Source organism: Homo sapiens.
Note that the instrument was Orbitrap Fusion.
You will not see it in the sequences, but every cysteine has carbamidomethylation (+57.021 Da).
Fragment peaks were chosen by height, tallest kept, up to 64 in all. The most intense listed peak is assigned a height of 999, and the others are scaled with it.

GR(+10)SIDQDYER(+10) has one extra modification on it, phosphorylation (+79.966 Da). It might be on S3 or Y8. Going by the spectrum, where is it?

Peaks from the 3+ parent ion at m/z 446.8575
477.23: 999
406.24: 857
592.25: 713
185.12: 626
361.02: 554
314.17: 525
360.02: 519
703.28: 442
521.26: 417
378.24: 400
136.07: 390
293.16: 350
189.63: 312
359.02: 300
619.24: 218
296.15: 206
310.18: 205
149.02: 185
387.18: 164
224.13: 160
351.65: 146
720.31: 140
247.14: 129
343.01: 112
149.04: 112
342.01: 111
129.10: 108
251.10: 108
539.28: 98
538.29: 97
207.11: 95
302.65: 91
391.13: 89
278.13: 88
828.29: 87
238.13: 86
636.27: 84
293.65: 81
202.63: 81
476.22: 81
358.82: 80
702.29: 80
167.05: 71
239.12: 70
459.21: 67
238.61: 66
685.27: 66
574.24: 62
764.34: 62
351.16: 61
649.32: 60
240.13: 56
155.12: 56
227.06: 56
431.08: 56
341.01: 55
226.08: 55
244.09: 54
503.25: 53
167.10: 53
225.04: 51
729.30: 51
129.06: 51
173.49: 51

When tested against y(3) at 477.23, y(4) at 592.25 and b(5) at 619.24, the placement at S3 holds and the placement at Y8 does not. GR(+10)S(ph)IDQDYER(+10), modified at S3.

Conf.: firm
Fragment ions:
y(1): 185.12
y(2): 314.17
y(3): 477.23
y(3)(2+): 239.12
y(4): 592.25
y(5): 720.31
b(2): 224.13
b(3): 391.13
b(5): 619.24
y(2)-H2O: 296.15
y(4)-H2O: 574.24
y(5)-H2O: 702.29
y(5)-NH3: 703.28
y(5)-H2O(2+): 351.65
b(2)-NH3: 207.11
b(3)-H3PO4: 293.16
b(4)-H3PO4: 406.24
b(5)-H3PO4: 521.26
b(6)-H3PO4: 649.32
b(7)-H3PO4: 764.34
internal DQ: 244.09
imm. Y: 136.07